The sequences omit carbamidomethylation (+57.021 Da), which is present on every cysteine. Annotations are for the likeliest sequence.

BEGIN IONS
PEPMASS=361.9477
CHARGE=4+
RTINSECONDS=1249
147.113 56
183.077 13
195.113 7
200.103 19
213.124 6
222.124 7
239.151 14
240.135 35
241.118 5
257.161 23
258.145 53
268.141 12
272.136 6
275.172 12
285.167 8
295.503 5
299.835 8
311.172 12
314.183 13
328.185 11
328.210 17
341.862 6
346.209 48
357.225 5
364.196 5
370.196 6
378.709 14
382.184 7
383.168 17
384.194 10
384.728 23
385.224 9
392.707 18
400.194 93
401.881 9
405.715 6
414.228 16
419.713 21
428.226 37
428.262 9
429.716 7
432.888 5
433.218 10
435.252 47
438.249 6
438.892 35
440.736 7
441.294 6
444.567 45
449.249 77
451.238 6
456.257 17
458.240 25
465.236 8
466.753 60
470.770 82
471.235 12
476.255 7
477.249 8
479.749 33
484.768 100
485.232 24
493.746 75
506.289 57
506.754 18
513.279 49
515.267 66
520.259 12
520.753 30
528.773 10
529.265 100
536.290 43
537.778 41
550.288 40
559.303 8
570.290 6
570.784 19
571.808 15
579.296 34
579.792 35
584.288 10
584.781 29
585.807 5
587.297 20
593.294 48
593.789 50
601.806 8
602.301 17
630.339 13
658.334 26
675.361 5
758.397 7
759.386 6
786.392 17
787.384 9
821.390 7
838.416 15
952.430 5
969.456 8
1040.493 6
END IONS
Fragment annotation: {"147.113": "y1", "275.172": "y2", "346.209": "y3", "477.249": "y4", "466.753": "y8++", "401.881": "y10+++", "444.567": "y11+++", "513.279": "b4", "384.728": "b6++", "449.249": "b7++", "299.835": "b7+++", "484.768": "b8++", "550.288": "b9++", "585.807": "b10++", "257.161": "y2-H2O", "258.145": "y2-NH3", "458.240": "y8-NH3++", "515.267": "y9-H2O++", "440.736": "b7-NH3++", "476.255": "b8-NH3++", "400.194": "internal QRD", "456.257": "internal VREA"}
Rank 1: LQRDVREAMAQK - 99%
Explained intensity: 36%; Backbone bonds with an ion: 9 of 11; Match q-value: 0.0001; Source protein: Liprin-alpha-1 (PPFIA1, Q13136); Location: 304-315; Protein's organism: Homo sapiens; Order taken from the database: R3-D4, V5-R6

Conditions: Species listed for the study: Homo sapiens and Mus musculus. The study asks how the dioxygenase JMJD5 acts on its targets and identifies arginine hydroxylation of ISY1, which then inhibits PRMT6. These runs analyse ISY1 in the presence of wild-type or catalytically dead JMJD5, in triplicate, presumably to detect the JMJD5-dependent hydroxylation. Peptides were produced with trypsin as the protease. Acquisition: HCD on Orbitrap Fusion Lumos.